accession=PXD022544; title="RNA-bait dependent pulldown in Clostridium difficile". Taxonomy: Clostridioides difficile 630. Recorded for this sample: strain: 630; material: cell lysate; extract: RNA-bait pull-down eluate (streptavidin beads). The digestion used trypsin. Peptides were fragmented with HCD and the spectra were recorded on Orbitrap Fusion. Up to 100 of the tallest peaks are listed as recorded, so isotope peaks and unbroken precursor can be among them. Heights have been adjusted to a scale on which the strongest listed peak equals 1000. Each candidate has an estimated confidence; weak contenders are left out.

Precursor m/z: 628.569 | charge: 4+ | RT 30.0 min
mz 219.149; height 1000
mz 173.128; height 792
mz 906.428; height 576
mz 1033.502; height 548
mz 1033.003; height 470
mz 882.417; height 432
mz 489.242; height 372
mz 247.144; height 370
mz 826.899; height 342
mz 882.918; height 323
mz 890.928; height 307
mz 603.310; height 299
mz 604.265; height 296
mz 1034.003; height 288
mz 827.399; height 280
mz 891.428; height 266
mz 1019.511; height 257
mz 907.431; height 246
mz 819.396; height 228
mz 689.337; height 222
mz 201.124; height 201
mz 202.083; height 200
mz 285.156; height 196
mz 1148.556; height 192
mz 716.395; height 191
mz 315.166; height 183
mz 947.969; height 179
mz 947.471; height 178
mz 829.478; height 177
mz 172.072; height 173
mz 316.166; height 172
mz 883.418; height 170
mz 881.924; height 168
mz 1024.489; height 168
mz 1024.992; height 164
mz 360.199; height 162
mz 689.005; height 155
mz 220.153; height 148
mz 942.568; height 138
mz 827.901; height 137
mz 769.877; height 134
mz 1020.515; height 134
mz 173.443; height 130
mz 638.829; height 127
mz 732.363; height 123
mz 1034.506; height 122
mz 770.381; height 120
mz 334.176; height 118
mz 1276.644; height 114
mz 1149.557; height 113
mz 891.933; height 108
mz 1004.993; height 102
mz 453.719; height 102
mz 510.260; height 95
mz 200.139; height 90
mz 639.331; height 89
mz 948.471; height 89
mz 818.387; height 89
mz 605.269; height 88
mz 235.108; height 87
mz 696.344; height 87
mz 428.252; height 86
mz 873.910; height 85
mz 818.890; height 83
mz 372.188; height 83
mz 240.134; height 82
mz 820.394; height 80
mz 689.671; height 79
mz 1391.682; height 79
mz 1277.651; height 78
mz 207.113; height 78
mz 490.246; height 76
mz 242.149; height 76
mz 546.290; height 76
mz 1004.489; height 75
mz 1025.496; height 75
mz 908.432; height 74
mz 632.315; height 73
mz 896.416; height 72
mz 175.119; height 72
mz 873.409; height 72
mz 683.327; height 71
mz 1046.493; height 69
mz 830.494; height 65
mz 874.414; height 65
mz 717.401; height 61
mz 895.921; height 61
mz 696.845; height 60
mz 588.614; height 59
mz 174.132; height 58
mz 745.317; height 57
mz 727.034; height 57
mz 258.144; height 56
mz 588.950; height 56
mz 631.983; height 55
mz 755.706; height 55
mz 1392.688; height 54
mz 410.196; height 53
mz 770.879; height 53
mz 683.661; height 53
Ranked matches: {"VFSIGNIQNFDKEISSKDEGQR": "very high"}
Theoretical neutral mass: 2510.2401 Da
Cleavages seen: 19 of 21
Order not shown by the fragments: V1-F2, G20-Q21
Peak assignments: int(GN) = 172.07, int(SI-CO) = 173.13, int(SI-CO) 13C = 174.13, y1 = 175.12, int(SI) = 201.12, int(FS-CO) = 207.11, a2 = 219.15, a2 13C = 220.15, int(FS) = 235.11, int(KE-H2O) = 240.13, int(IQ) = 242.15, b2 = 247.14, int(KE) = 258.14, int(IGN) = 285.16, b3 = 334.18, y3 = 360.20, int(SIGN) = 372.19, y7²⁺ = 410.20, y8²⁺ = 453.72, y4 = 489.24, y4 13C = 490.25, y9²⁺ = 510.26, y5 = 604.27, y5 13C = 605.27, y16³⁺ = 631.98, y16³⁺ 13C = 632.32, y11²⁺ = 638.83, y11²⁺ 13C = 639.33, y18³⁺ = 689.01, y18³⁺ 13C = 689.34, y18³⁺ 13C2 = 689.67, y12²⁺ = 696.34, y12²⁺ 13C = 696.85, y6 = 732.36, y20³⁺ = 755.71, y13²⁺ = 769.88, y13²⁺ 13C = 770.38, y13²⁺ 13C2 = 770.88, y14-NH3²⁺ = 818.39, y14-NH3²⁺ 13C = 818.89, y7 = 819.40, y7 13C = 820.39, y14²⁺ = 826.90, y14²⁺ 13C = 827.40, y14²⁺ 13C2 = 827.90, y15-NH3²⁺ = 882.42, y15-NH3²⁺ 13C = 882.92, y15-NH3²⁺ 13C2 = 883.42, y15²⁺ = 890.93, y15²⁺ 13C = 891.43, y15²⁺ 13C2 = 891.93, y8 = 906.43, y8 13C = 907.43, y8 13C2 = 908.43, y16²⁺ = 947.47, y16²⁺ 13C = 947.97, y16²⁺ 13C2 = 948.47, y17²⁺ = 1004.49, y17²⁺ 13C = 1004.99, y9 = 1019.51, y9 13C = 1020.52, y18-NH3²⁺ = 1024.49, y18-NH3²⁺ 13C = 1024.99, y18-NH3²⁺ 13C2 = 1025.50, y18²⁺ = 1033.00, y18²⁺ 13C = 1033.50, y18²⁺ 13C2 = 1034.00, y18²⁺ 13C3 = 1034.51, y10 = 1148.56, y10 13C = 1149.56, y11 = 1276.64, y11 13C = 1277.65, y12 = 1391.68, y12 13C = 1392.69